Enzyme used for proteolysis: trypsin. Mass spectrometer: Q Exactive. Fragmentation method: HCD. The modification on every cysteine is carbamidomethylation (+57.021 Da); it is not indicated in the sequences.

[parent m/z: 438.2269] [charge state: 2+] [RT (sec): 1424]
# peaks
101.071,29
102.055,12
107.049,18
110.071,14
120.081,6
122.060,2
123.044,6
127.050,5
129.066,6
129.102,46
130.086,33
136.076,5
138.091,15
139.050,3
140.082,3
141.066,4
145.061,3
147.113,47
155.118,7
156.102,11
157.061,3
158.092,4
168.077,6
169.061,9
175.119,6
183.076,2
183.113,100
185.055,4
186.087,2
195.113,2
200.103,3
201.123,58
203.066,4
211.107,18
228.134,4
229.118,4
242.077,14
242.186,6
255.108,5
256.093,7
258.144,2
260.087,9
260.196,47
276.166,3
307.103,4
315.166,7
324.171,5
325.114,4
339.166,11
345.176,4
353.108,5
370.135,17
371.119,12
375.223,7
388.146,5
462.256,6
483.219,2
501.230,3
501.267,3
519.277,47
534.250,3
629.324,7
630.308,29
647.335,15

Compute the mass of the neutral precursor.
Multiplying (m/z − 1.00728) by 2 gives a neutral mass of 874.439 Da.

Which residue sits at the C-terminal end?
The residue is lysine (K).

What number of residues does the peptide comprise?
It contains 8 residues.

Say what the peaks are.
147.11  y1 +K
260.20  y2 +L
375.22  y3 +D
462.26  y4 +S
519.28  y5 +G
647.34  y6 +Q
324.17  y6^2
229.12  b2 +EV
501.23  b5 +QGS
129.10  y1-H2O
130.09  y1-NH3
242.19  y2-H2O
501.27  y5-H2O
629.32  y6-H2O
630.31  y6-NH3
315.17  y6-H2O^2
211.11  b2-H2O
339.17  b3-H2O
483.22  b5-H2O
102.06  a1
201.12  a2
127.05  internal GS-H2O
145.06  internal GS
158.09  internal QG-CO
185.06  internal SD-H2O
186.09  internal QG
203.07  internal SD
228.13  internal VQ
242.08  internal GSD-H2O
260.09  internal GSD
388.15  internal QGSD
101.07  immonium Q

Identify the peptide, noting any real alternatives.
EVQGSDLK
Confidence: secure, 99%

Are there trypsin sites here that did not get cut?
There are none.

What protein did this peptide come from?
Small ribosomal subunit protein eS1 (Bma-rps-1, A8PJ38), residues 172 to 179.

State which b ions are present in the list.
b2 and b5.

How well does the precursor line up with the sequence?
The error is -0.4 ppm, given a calculated m/z of 438.2271.